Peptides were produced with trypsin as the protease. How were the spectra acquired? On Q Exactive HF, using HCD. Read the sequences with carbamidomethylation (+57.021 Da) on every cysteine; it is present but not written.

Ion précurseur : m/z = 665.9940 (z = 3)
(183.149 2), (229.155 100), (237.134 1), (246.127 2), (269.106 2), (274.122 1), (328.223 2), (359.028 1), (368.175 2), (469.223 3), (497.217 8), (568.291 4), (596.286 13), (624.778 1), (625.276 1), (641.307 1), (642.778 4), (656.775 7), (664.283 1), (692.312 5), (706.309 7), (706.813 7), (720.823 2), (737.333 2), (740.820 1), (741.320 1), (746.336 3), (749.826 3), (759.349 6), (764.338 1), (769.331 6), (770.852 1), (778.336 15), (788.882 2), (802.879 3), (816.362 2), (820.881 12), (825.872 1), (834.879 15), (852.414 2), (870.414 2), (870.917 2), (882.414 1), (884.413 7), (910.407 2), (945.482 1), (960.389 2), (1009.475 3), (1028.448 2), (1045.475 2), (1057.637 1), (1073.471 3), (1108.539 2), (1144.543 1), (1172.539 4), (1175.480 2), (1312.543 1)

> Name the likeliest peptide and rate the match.
LDMHVYGPDM(ox)HVSGIVPL
Certainty: firm

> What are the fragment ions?
229.16 y2 | 834.88 b15 2+ | 778.34 b14 2+ | 596.29 b5 | 497.22 b4 | 884.41 b16 2+ | 706.81 b12 2+ isotope | 656.78 b11 2+ | 706.31 b12 2+ | 769.33 b14-H2O 2+ | 759.35 b6 | 568.29 a5 | 469.22 a4 | 749.83 b13 2+ | 1028.45 b9 | 368.18 internal MHV | 269.11 internal MH | 328.22 y3 | 1175.48 b10 | 741.32 b13-H2O 2+ isotope | 237.13 internal HV | 740.82 b13-H2O 2+ | 825.87 b15-H2O 2+ | 1312.54 b11

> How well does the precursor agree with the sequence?
The calculated m/z is 665.9937, so the error is +0.4 ppm.

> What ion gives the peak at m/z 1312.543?
m/z 1312.543 represents b11, namely the first 11 residues (LDMHVYGPDMH), charge 1+.

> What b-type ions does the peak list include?
b4, b5, b6, b9, b10, b11, b12, b13, b14, b15 and b16.